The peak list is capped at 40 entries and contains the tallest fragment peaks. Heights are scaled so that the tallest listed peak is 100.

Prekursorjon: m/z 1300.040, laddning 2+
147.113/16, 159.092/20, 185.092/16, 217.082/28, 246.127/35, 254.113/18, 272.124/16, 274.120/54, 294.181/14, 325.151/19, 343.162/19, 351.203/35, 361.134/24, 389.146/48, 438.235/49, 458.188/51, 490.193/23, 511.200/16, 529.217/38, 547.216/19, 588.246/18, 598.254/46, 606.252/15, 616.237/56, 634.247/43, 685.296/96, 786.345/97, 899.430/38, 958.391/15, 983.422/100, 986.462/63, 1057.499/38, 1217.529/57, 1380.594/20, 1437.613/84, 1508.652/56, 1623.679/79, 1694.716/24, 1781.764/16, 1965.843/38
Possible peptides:
- SWDTGSPSSAN[+0.9840]AGYC[+57.0215]ASLTSC[+57.0215]SGFK | firm
Elemental formula: C108H159N29O42S2; Calculated monoisotopic mass: 2598.0639 Da; Bond coverage: 20 of 24; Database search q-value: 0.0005; Protein match: Lithostathine-1-beta (REG1B, P48304); Residues: 123-147; Residues the ladder does not order: S1-W2, P7-S9, S20-C21
Annotation:
m/z 147.113: y_1
m/z 159.092: immonium W
m/z 185.092: internal SP
m/z 217.082: internal DT
m/z 246.127: a_2
m/z 254.113: internal SPS-H2O
m/z 272.124: internal SPS
m/z 274.120: b_2
m/z 294.181: y_2
m/z 343.162: internal TGSP
m/z 351.203: y_3
m/z 361.134: internal DTGS
m/z 389.146: b_3
m/z 438.235: y_4
m/z 458.188: internal PSSAN[+0.9840]
m/z 490.193: b_4
m/z 547.216: b_5
m/z 606.252: a_6
m/z 616.237: b_6-H2O
m/z 634.247: b_6
m/z 685.296: y_6
m/z 786.345: y_7
m/z 899.430: y_8
m/z 958.391: b_10-H2O
m/z 983.422: y_19++
m/z 986.462: y_9
m/z 1057.499: y_10
m/z 1217.529: y_11
m/z 1380.594: y_12
m/z 1437.613: y_13
m/z 1508.652: y_14
m/z 1623.679: y_15
m/z 1694.716: y_16
m/z 1965.843: y_19

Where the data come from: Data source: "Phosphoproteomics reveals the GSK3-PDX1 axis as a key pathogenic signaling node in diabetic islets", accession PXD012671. Organisms in this study: Homo sapiens and Mus musculus. Experimental condition: material: pancreatic islets. Protein cleavage by trypsin. Spectra from Q Exactive, fragmentation method HCD.